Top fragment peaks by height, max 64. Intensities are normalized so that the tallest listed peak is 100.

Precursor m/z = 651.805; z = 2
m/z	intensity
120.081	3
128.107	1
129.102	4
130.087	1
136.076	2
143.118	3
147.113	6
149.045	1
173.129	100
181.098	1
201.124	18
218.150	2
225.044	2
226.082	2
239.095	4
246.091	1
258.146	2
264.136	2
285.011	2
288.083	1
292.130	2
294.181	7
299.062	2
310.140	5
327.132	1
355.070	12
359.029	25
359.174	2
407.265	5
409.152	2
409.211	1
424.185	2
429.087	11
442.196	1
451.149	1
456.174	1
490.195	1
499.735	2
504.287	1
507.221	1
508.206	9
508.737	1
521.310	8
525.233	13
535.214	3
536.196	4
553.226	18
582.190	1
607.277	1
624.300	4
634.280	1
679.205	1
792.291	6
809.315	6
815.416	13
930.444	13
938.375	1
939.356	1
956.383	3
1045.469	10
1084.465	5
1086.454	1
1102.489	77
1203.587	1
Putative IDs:
1. SLGDDYMNLFK - high, 99%
Chemical formula: C58H87N13O19S
Intensity explained: 62%
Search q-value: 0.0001
Neutral mass: 1301.595 Da
Assigned peaks: imm F = 120.08; y_1-H2O = 129.10; y_1-NH3 = 130.09; imm Y = 136.08; y_1 = 147.11; a_2 = 173.13; b_2 = 201.12; int MN = 246.09; b_3 = 258.15; int GDD = 288.08; y_2 = 294.18; int MNL = 359.17; y_3 = 407.27; int YMN = 409.15; int GDDY = 451.15; y_4-NH3 = 504.29; y_4 = 521.31; y_6 = 815.42; y_7 = 930.44; y_8 = 1045.47; y_9 = 1102.49

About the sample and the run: The study covers Spodoptera frugiperda and Trichoplusia ni. Experimental condition: strain: High Five; material: cells; extract: tryptic peptides, high pH reversed-phase prefractionated; method: MaxQuant Andromeda peak list, HCD FTMS. Protein digestion was performed with trypsin. Fragments with a clear isotope pattern were recalculated as singly charged ions.